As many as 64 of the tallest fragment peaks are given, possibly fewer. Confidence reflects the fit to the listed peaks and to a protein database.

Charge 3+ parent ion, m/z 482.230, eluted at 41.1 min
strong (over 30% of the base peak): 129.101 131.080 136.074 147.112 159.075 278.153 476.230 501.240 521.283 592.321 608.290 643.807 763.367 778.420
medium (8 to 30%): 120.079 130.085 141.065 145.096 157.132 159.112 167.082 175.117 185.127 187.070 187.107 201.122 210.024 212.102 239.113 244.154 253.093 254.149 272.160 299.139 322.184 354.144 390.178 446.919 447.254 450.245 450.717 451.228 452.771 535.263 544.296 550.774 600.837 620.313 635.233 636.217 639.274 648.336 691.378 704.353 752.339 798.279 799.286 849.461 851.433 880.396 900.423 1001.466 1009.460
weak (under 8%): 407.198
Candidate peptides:
1) GTADVTHDLQEMK (confidence 0.99)
Elemental formula: C59H97N17O23S
Calculated monoisotopic mass: 1443.6664 Da
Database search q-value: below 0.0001
From protein: Solute carrier family 2, facilitated glucose transporter member 1 (SLC2A1, P11166)
Protein positions: 233-245
Observed mass: 1443.668 Da
Peak labels: y1-H2O = 129.101 | y1-NH3 = 130.085 | a2 = 131.080 | b2-H2O = 141.065 | y1 = 147.112 | b2 = 159.075 | internal-AD = 187.070 | internal-VT = 201.122 | b3-H2O = 212.102 | internal-TH = 239.113 | internal-HD = 253.093 | y2 = 278.153 | internal-THD = 354.144 | y3 = 407.198 | y7^2+ = 450.717 | prec-H2O^3+ = 476.230 | y8^2+ = 501.240 | y4 = 535.263 | y9^2+ = 550.774 | y10^2+ = 608.290 | y11^2+ = 643.807 | y5 = 648.336 | y6 = 763.367 | y7 = 900.423 | y8 = 1001.466

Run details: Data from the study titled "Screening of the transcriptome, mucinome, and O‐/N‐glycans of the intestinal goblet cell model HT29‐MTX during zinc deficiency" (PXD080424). Source species: Homo sapiens. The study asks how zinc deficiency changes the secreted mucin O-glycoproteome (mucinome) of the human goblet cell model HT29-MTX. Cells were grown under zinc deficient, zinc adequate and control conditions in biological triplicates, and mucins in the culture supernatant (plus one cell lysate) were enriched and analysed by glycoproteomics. The digestion used trypsin. Peptides were fragmented with HCD and the spectra were recorded on Orbitrap Eclipse.